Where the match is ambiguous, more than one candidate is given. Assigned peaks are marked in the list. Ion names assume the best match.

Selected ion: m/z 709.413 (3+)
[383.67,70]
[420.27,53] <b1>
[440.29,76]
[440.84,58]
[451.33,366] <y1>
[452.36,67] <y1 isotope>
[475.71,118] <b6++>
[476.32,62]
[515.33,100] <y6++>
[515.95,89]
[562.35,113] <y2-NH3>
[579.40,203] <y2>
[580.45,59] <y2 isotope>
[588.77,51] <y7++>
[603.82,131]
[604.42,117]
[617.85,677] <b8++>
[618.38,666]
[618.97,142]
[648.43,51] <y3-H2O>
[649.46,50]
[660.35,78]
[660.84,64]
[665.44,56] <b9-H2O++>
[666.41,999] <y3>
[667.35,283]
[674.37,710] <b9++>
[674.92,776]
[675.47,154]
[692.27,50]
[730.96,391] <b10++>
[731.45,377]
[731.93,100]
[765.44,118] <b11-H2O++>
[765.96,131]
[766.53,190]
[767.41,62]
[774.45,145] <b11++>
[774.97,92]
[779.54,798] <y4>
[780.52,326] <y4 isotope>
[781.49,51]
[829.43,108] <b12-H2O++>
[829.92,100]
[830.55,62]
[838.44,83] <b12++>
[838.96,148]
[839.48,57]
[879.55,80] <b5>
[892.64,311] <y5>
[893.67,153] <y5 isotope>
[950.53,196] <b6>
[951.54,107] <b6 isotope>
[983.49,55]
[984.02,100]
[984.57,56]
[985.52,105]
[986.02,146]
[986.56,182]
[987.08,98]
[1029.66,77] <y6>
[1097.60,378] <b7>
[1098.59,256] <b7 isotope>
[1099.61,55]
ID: (+304.21)-DQFALAFHLISQK(+304.21) (prob. 0.99)
PTMs: a TMTpro tag on the N-terminus and a TMTpro tag on K13
Calculated monoisotopic mass: 2125.2181 Da
Matched intensity: 59%

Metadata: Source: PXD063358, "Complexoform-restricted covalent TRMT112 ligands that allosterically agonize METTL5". Species sampled: Homo sapiens. Sample conditions: strain: Ramos; material: cells; extract: streptavidin enrichment of probe-labelled proteins (protein-directed ABPP); method: TMT multiplex, MS3, Orbitrap; multiplexed conditions: DMSO or competitors FWG-1A, FWG-1B, FWG-2A, FWG-2B (50 µM, 3 h) followed by alkyne probes FWG-3A, FWG-3B, FWG-4A, FWG-4B (10 µM, 1 h); fraction: 01. The protein sample was treated with trypsin for digestion. Method used for fragmentation: CID. The fragment scans are low resolution (about ±0.5 m/z).